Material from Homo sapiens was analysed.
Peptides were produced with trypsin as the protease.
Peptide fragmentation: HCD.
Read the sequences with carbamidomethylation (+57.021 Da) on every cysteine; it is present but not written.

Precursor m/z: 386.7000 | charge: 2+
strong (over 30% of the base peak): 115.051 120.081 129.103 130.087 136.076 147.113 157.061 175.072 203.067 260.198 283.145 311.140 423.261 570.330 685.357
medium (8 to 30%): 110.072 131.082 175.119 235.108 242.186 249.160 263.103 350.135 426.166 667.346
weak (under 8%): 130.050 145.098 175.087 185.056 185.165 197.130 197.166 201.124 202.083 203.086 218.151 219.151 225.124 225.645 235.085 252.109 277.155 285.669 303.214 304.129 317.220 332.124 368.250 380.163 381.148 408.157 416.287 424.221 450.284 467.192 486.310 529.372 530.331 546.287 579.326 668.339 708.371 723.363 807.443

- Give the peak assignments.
  m/z 147.113: y1 +K
m/z 260.198: y2 +I
m/z 423.261: y3 +Y
m/z 570.330: y4 +F
m/z 285.669: y4^2
m/z 685.357: y5 +N(+0.98)
m/z 203.067: b2 +SN(+0.98)
m/z 350.135: b3 +F
m/z 129.103: y1-H2O
m/z 130.087: y1-NH3
m/z 242.186: y2-H2O
m/z 277.155: y4-NH3^2
m/z 185.056: b2-H2O
m/z 332.124: b3-H2O
m/z 175.072: a2
m/z 235.108: N(+0.98)F-CO internal
m/z 263.103: N(+0.98)F internal
m/z 283.145: FY-CO internal
m/z 311.140: FY internal
m/z 424.221: FYI internal
m/z 426.166: N(+0.98)FY internal
m/z 120.081: Imm-F
m/z 136.076: Imm-Y

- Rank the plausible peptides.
  SN(+0.98)FYIK (99%)